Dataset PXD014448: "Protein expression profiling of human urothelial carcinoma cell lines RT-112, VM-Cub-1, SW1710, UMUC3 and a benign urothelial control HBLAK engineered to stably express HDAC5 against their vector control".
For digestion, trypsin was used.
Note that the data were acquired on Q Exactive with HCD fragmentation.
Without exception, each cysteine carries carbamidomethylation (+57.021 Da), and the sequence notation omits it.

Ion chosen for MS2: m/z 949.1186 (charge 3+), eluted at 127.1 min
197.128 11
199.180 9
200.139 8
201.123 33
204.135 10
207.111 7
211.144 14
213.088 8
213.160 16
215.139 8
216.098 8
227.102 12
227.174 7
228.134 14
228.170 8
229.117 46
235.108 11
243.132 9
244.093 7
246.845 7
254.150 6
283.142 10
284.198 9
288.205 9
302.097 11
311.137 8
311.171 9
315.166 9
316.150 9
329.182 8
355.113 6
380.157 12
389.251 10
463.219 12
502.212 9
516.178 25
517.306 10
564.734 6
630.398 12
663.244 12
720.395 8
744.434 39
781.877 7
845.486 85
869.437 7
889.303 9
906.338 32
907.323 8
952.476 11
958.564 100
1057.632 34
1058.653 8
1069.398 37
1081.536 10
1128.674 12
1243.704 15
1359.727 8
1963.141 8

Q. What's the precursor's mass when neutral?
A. 2844.334 Da = 3 × (m/z − 1.00728).

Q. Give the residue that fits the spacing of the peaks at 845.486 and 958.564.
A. With a residue mass of 113.084, leucine or isoleucine (L/I) matches the gap of 113.078.

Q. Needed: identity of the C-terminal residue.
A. It is arginine (R).

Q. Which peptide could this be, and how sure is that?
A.
1) QDPECEFYFSLDADAVLTNLQTLR | very strong

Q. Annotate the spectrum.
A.
  197.128 LT-H2O internal
  200.139 NL-CO internal
  201.123 SL internal
  207.111 FS-CO internal
  213.088 DP internal
  213.160 VL internal
  215.139 LT internal
  216.098 a2
  227.102 PE internal
  228.134 NL internal
  229.117 LD internal
  235.108 FS internal
  244.093 b2
  284.198 AVL internal
  288.205 y2
  302.097 DAD internal
  311.137 FY internal
  311.171 LTN-H2O internal
  316.150 SLD internal
  329.182 LTN internal
  389.251 y3
  463.219 FSLD internal
  516.178 PECE internal
  517.306 y4
  630.398 y5
  663.244 PECEF internal
  744.434 y6
  845.486 y7
  889.303 b7-NH3
  906.338 b7
  958.564 y8
  1057.632 y9
  1069.398 b8
  1128.674 y10
  1243.704 y11